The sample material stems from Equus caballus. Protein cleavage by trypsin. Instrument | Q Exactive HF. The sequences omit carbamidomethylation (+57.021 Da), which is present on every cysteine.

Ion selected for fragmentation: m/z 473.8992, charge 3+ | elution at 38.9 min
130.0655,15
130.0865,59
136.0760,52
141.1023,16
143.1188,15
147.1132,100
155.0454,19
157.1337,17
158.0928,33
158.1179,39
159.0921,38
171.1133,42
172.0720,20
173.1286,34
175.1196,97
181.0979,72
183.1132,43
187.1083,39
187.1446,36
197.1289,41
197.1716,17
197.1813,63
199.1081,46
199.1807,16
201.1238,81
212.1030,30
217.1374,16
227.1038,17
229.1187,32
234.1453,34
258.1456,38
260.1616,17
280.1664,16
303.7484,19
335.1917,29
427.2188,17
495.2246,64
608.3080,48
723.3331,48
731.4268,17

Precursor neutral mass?
Taking the proton mass 1.00728 off the m/z and then multiplying by 3 gives 1418.676 Da.

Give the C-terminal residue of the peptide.
K, that is, lysine.

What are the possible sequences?
GNPTVEVDLCTSK
Estimated confidence: high, 99%

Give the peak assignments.
147.1132 -> y1; 495.2246 -> y4; 130.0865 -> y1-NH3; 608.3080 -> y5; 723.3331 -> y6; 234.1453 -> y2; 335.1917 -> y3; 172.0720 -> b2; 155.0454 -> b2-NH3; 427.2188 -> int PTVE

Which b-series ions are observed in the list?
b2.